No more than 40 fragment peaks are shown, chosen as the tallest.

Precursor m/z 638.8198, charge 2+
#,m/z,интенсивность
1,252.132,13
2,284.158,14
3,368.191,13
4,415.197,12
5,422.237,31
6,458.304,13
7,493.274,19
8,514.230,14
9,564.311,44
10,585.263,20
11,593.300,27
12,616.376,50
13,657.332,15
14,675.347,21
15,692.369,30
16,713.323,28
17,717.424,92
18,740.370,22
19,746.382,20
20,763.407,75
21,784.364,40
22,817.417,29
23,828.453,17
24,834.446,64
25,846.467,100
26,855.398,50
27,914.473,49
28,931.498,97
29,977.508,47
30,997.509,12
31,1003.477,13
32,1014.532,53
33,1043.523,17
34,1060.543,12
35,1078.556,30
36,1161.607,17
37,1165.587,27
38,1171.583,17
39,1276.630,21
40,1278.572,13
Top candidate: DFT(-18.01)PAAQAAFQK
Posterior probability: 0.85
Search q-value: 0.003 | Precursor neutral mass: 1275.625 Da | Residues whose order the peaks leave open: F10-K12
Assignments: [(252.132, "T(-18.01)PA internal"), (368.191, "PAAQ internal"), (422.237, "y3"), (493.274, "y4"), (514.230, "b5"), (564.311, "y5"), (585.263, "b6"), (675.347, "y6-NH3"), (692.369, "y6"), (713.323, "b7"), (746.382, "y7-NH3"), (763.407, "y7"), (784.364, "b8"), (817.417, "y8-NH3"), (834.446, "y8"), (855.398, "b9"), (914.473, "y9-NH3"), (931.498, "y9"), (997.509, "y10-NH3"), (1014.532, "y10"), (1161.607, "y11"), (1276.630, "prec")]

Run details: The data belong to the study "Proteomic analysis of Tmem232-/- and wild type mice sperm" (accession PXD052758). The sample material stems from Mus musculus. Sample conditions: material: sperm from caudal epididymis; time: 8 weeks old; multiplexed genotypes: Tmem232 knockout and wild type. enzyme=trypsin. Measured on timsTOF Pro. Fragment peaks have been charge-reduced to 1+ wherever their charge could be determined.